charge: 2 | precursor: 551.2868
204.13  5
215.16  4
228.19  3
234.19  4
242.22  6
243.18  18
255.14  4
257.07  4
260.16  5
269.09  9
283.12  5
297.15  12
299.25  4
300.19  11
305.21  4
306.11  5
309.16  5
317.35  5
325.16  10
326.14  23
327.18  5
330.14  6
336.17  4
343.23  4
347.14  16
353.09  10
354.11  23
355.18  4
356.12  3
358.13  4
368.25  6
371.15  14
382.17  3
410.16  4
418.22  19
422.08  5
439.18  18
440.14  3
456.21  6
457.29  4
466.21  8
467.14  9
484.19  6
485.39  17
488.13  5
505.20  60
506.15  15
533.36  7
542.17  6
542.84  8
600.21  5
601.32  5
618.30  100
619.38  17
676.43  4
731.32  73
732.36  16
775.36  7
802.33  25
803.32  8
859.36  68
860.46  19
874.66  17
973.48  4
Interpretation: GGQGAILSAGDR (confident)
Modifications: none
Monoisotopic mass: 1100.5574 Da
Mass error: +1.5 ppm
Share of listed intensity explained: 72%
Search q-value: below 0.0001
Protein match: Fructosamine kinase FrlD (frlD, O32153)
Residues: 197-208
Precursor neutral mass: 1100.559 Da
Fragment annotation:
215.16 → a3
243.18 → b3
283.12 → b4-17
300.19 → b4
330.14 → y3-17
343.23 → a5
347.14 → y3
353.09 → b5-18
354.11 → b5-17
355.18 → b5-17 iso1
371.15 → b5
418.22 → y4
456.21 → a6
466.21 → b6-18
467.14 → b6-17
484.19 → b6
485.39 → y10-18^2
488.13 → y5-17
505.20 → y5
506.15 → y5 iso1
600.21 → y6-18
618.30 → y6
619.38 → y6 iso1
731.32 → y7
732.36 → y7 iso1
802.33 → y8
803.32 → y8 iso1
859.36 → y9
860.46 → y9 iso1

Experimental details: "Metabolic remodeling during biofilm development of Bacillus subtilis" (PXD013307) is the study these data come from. Sample: Bacillus subtilis subsp. subtilis NCIB 3610 = ATCC 6051 = DSM 10. The digesting enzyme was trypsin. The spectra were recorded with HCD fragmentation. Low-resolution MS/MS; allow 0.5 m/z on fragment masses.